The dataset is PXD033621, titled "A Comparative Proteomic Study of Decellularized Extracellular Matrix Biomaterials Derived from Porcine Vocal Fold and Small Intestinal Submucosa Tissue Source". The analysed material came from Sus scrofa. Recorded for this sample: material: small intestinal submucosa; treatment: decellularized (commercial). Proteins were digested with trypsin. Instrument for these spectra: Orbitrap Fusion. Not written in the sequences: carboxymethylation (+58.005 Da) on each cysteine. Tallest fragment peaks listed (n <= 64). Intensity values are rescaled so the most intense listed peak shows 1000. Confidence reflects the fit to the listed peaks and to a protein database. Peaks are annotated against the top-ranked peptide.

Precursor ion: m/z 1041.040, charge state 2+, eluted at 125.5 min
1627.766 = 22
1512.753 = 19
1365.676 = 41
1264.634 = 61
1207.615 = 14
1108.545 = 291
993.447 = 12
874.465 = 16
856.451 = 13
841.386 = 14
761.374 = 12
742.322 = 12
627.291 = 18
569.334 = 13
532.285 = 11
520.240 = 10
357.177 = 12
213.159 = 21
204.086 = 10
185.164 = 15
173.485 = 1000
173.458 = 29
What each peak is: 185.164 a2, 213.159 b2, 357.177 internal-LQD, 569.334 b5, 627.291 y5, 742.322 y6, 841.386 y7, 856.451 b8-H2O, 874.465 b8, 1108.545 y10, 1207.615 y11, 1264.634 y12, 1365.676 y13, 1512.753 y14, 1627.766 y15
Likeliest peptide: VILQDFTGVPAVVDFAAM[+31.9898]R, 0.85
Modifications: dioxidation on M18
Formula: C94H149N23O28S
Theoretical neutral mass: 2080.0663 Da
Share of listed intensity explained: 35%
Bond coverage: 10 of 18
Measured neutral mass: 2080.065 Da
Residues the ladder does not order: V1-I2, L3-Q4, P10-V12, F15-R19